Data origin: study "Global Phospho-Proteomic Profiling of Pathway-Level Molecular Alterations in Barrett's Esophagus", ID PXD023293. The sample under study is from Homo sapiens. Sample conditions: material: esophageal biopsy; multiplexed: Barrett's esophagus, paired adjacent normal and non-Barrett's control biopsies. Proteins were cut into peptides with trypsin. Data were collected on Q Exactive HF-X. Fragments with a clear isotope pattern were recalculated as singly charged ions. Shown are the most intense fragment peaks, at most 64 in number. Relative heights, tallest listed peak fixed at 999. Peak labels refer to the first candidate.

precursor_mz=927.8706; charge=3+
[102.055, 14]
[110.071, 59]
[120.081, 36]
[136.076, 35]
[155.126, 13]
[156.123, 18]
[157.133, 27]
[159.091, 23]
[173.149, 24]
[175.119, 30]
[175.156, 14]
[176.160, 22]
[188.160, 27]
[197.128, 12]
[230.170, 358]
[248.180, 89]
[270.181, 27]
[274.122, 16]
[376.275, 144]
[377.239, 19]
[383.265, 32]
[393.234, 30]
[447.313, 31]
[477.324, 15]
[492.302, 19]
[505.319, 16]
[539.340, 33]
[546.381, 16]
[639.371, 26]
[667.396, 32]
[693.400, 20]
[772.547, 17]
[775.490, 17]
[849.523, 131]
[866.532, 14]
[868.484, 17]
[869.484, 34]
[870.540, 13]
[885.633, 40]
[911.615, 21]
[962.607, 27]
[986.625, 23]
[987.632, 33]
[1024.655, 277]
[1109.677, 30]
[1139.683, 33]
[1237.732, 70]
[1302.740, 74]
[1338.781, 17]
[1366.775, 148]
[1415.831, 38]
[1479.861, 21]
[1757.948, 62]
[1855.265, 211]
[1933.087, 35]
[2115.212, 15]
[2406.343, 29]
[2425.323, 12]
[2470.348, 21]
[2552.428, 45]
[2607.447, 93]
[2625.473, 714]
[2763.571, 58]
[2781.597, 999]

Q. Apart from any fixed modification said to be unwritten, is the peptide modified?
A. Yes (a TMT 6/10/11-plex tag on the N-terminus, a TMT 6/10/11-plex tag on K2, a TMT 6/10/11-plex tag on K11 and a TMT 6/10/11-plex tag on K14).

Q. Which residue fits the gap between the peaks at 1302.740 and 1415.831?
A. The distance between the peaks is 113.091, which fits the residue mass of leucine or isoleucine (L/I), 113.084.

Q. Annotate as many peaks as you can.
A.
m/z 376.275: y_1
m/z 539.340: y_2
m/z 667.396: y_3
m/z 1024.655: y_4
m/z 1139.683: y_5
m/z 1302.740: y_6
m/z 1415.831: y_7
m/z 1933.087: y_11
m/z 377.239: b_1
m/z 849.523: b_3
m/z 962.607: b_4
m/z 1109.677: b_5
m/z 1237.732: b_6
m/z 1366.775: b_7
m/z 1479.861: b_8
m/z 1757.948: b_10
m/z 2115.212: b_11
m/z 2406.343: b_13
m/z 1338.781: a_7
m/z 2781.597: parent
m/z 102.055: imm(E)
m/z 120.081: imm(F)
m/z 136.076: imm(Y)
m/z 230.170: cleaved tag

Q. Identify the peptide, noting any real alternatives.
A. [TMT6plex]-FK[TMT6plex]DIFQEIYDK[TMT6plex]QYK[TMT6plex]
Certainty: near certain, 99%

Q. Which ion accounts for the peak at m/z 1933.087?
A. The peak at m/z 1933.087 belongs to y_11, i.e. the last 11 residues (IFQEIYDKQYK), charge 1+.

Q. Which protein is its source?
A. Isocitrate dehydrogenase [NADP] cytoplasmic (IDH1, O75874), residues 223 to 236.